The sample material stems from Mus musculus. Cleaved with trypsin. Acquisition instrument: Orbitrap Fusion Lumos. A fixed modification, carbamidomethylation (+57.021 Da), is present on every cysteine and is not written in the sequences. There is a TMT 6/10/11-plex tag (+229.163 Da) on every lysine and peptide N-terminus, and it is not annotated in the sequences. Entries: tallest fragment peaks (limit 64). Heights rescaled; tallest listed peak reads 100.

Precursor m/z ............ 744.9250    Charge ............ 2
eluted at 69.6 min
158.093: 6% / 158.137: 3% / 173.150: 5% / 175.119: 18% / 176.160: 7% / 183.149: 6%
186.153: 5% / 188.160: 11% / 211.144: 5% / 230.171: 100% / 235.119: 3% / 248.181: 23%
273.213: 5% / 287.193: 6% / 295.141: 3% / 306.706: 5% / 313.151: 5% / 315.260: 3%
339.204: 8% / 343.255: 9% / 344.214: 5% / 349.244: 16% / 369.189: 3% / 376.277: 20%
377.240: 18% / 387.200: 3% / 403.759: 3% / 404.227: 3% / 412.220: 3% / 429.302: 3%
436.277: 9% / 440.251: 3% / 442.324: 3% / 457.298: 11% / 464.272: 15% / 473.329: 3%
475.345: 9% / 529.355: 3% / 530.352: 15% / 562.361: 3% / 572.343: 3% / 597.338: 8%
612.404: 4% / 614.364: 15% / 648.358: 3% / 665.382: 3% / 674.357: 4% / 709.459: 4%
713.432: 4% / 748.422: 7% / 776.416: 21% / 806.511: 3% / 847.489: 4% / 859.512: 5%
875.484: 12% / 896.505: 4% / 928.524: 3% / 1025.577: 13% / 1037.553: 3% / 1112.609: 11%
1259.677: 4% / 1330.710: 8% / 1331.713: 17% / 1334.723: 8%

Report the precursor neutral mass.
It comes to 1487.835 Da, via (m/z − 1.00728) × 2.

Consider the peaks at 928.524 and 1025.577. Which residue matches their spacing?
The residue mass of proline (P) is 97.053, which matches the gap of 97.053.

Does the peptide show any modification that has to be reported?
No modification to report.

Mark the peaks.
175.119 y1+ +R; 404.227 y3+ +QT; 614.364 y5+ +PI; 713.432 y6+ +V; 928.524 y8+ +SQ; 1025.577 y9+ +P; 1112.609 y10+ +S; 377.240 b1+ +F; 464.272 b2+ +S; 648.358 b4+ +PS; 776.416 b5+ +Q; 875.484 b6+ +V; 158.093 y1-NH3+; 387.200 y3-NH3+; 597.338 y5-NH3+; 349.244 a1+; 436.277 a2+; 748.422 a5+; 847.489 a6+; 295.141 int. PSQ-H2O; 313.151 int. PSQ; 339.204 int. PIQ; 412.220 int. PSQV; 440.251 int. PIQT; 230.171 intact tag

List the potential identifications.
FSPSQVPIQTR, very high, 99%